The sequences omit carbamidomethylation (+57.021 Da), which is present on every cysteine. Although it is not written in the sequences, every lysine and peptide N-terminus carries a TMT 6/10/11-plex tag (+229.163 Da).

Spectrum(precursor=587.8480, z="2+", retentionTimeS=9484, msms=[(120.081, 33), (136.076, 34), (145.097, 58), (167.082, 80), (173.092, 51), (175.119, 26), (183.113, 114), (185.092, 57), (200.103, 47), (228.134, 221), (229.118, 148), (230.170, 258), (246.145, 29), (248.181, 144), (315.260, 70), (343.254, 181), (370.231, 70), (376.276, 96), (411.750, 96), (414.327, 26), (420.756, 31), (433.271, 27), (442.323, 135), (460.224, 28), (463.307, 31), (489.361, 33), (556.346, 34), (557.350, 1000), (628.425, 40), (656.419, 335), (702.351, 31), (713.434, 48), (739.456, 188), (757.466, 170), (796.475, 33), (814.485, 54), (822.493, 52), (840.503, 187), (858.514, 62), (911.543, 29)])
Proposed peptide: LVDVTTAQV
Est. probability: 99%
Precursor error: +0.6 ppm
Bond coverage: 7 of 8
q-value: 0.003
Protein: D-glutamate cyclase, mitochondrial (DGLUCY, Q7Z3D6)
Location: 608-616
Neutral mass: 1173.681 Da
Assigned peaks: 246.145 y2; 343.254 b1; 442.323 b2; 557.350 b3; 656.419 b4; 757.466 b5; 858.514 b6; 228.134 y2-H2O; 229.118 y2-NH3; 739.456 b5-H2O; 840.503 b6-H2O; 911.543 b7-H2O; 315.260 a1; 414.327 a2; 628.425 a4; 145.097 internal TA-CO; 173.092 internal TA; 200.103 internal AQ; 230.170 tag ion

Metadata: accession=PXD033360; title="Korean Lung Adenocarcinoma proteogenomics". The biological source of the sample is Homo sapiens. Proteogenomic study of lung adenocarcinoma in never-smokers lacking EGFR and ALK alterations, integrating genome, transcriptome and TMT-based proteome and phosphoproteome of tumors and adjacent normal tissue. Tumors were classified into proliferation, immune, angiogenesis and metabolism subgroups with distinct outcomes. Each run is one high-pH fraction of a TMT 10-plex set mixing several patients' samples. Experimental condition: material: lung tissue; clinical group: never-smoker lung adenocarcinoma without EGFR or ALK alteration; extract: tryptic peptides, high-pH reversed-phase fraction, global proteome; fraction: 20. Protease used: trypsin. Fragmentation was carried out by HCD, with Q Exactive as the instrument.